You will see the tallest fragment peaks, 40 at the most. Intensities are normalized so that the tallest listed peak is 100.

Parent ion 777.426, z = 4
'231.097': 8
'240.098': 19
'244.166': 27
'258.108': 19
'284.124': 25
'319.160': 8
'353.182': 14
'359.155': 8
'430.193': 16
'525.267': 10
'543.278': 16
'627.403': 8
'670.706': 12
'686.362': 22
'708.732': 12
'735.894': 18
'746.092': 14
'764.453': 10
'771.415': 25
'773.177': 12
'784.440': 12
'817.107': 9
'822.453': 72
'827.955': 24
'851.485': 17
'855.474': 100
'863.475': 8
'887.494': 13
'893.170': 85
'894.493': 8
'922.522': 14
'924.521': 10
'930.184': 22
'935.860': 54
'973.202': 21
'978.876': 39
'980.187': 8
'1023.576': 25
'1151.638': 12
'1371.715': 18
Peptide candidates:
#1 ATEQLVNDILRQALAVGYQTASHNRIPK (prob. 0.99)
Mods: none
Calculated mass: 3105.6683 Da
Share of listed intensity explained: 83%
Cleavages seen: 19 of 27
Source protein: YEATS domain-containing protein 2 (YEATS2, Q9ULM3)
Organism: Homo sapiens
Precursor neutral mass: 3105.675 Da
Peak identities:
855.474  y23 3+
893.170  y24 3+
822.453  y22 3+
935.860  y25 3+
978.876  y26 3+
244.166  y2
1023.576  y9
771.415  y14 2+
284.124  b3-H2O
827.955  y15 2+
686.362  y12 2+
240.098  internal EQ-H2O
258.108  internal EQ
1371.715  y12
735.894  y13 2+
851.485  y7
543.278  b5
430.193  b4
922.522  y8
746.092  y20 3+
1151.638  y10
784.440  y21 3+
670.706  y18 3+
764.453  y6
525.267  b5-H2O
359.155  internal TEQ
863.475  y16 2+
231.097  internal TE

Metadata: Taxonomy: Homo sapiens. Experimental condition: strain: U2OS; treatment: hydroxyurea; time: 24 h; extract: His10-SUMO-2 conjugate purification (denaturing). Enzyme: trypsin. These are HCD spectra.